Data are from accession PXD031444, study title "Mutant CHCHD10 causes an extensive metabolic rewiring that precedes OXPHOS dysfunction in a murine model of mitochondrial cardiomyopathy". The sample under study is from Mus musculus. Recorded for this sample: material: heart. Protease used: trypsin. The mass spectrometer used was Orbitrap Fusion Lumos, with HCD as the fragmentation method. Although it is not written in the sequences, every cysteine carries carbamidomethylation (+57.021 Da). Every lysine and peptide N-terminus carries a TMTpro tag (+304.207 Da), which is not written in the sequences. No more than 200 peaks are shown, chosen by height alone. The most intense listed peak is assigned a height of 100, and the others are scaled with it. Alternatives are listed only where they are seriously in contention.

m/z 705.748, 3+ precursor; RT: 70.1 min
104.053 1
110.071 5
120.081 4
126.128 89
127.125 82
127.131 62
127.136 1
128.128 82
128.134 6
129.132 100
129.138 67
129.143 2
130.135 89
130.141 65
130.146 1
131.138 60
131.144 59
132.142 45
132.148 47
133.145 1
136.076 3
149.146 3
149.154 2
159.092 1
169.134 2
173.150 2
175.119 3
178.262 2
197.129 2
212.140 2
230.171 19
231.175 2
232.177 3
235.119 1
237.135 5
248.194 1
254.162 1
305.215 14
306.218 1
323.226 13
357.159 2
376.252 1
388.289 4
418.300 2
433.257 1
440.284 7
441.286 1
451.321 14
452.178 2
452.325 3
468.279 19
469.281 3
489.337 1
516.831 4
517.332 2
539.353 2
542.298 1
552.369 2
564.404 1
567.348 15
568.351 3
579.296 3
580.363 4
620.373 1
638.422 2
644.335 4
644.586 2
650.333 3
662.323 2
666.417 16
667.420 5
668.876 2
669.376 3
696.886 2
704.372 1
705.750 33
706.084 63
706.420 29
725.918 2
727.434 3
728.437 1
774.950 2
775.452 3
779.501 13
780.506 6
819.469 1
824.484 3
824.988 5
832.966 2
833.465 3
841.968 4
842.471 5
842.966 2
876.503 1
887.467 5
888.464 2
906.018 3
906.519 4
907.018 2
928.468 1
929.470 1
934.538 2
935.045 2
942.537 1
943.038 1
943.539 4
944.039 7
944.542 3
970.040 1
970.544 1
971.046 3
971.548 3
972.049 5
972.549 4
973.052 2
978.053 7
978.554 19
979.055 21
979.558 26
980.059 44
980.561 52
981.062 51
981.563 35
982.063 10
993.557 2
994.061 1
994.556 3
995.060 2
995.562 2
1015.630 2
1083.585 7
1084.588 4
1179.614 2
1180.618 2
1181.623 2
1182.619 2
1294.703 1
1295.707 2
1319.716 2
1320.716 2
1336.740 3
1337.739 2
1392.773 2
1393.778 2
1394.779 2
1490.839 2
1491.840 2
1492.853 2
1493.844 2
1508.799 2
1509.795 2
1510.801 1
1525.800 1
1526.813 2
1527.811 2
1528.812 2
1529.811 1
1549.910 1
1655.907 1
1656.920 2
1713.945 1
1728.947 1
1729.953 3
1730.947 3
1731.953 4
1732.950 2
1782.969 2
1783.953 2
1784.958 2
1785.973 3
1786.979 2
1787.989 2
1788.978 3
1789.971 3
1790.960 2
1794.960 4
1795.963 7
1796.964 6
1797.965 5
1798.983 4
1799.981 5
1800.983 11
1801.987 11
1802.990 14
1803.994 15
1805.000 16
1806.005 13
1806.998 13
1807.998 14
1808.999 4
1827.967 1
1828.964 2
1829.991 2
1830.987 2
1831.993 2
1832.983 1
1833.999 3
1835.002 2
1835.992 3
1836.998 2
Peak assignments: 451.321 y1 +K, 580.363 y2 +E, 727.434 y3 +F, 887.467 y4 +C, 1083.585 y6 +PV, 542.298 y6^2, 1336.740 y8 +PR, 668.876 y8^2, 774.950 y10^2 +VL, 824.484 y11^2 +V, 468.279 b1 +Y, 567.348 b2 +V, 666.417 b3 +V, 779.501 b4 +L, 516.831 b6^2 +PR, 832.966 b11^2, 1319.716 y8-NH3, 1015.630 b6-NH3, 440.284 a1, 539.353 a2, 638.422 a3, 705.750 precursor^3, 357.159 internal PVC, 120.081 immonium F, 136.076 immonium Y, 305.215 cleaved tag, 126.128 reporter ion, 127.125 reporter ion, 127.131 reporter ion, 127.136 reporter ion, 128.128 reporter ion, 128.134 reporter ion, 129.132 reporter ion, 129.138 reporter ion, 129.143 reporter ion, 130.135 reporter ion, 130.141 reporter ion, 130.146 reporter ion, 131.138 reporter ion, 131.144 reporter ion, 132.142 reporter ion, 132.148 reporter ion, 133.145 reporter ion, 306.218 cleaved tag 13C, 441.286 a1 13C, 452.325 y1 13C, 469.281 b1 13C, 517.332 b6^2 13C, 568.351 b2 13C, 667.420 b3 13C, 669.376 y8^2 13C, 706.084 precursor^3 13C, 706.420 precursor^3 13C2, 728.437 y3 13C, 775.452 y10^2 13C, 780.506 b4 13C, 824.988 y11^2 13C, 833.465 b11^2 13C, 888.464 y4 13C, 1084.588 y6 13C, 1320.716 y8-NH3 13C, 1337.739 y8 13C
Putative peptide: YVVLPRPVCFEK, 99%
Formula: C87[13C]14H161N19[15N]4O23S | Calculated monoisotopic mass: 2114.2207 Da | Share of listed intensity explained: 63% | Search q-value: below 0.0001 | Order not fixed by the main ion series: P5-R6, P7-V8